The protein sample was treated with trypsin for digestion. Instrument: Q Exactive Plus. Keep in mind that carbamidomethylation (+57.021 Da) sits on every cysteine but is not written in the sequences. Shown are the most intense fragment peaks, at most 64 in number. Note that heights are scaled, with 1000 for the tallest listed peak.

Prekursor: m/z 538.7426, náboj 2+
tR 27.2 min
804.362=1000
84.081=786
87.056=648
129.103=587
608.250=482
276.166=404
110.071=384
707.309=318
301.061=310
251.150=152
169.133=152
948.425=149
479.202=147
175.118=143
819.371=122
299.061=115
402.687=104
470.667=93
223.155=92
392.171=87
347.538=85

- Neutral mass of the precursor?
  Multiplying (m/z − 1.00728) by 2 gives a neutral mass of 1075.471 Da.

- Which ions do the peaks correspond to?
  175.118 -> y1, 392.171 -> y3, 479.202 -> y4, 608.250 -> y5, 707.309 -> y6, 804.362 -> y7, 402.687 -> y7++, 87.056 -> immonium N

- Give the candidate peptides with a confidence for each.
  * ASNPVESGCR [secure, 99%]

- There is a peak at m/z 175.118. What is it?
  m/z 175.118 corresponds to y1, i.e. the last residue (R), charge 1+.

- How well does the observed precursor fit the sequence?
  The theoretical m/z is 538.7431, which gives an error of -0.9 ppm.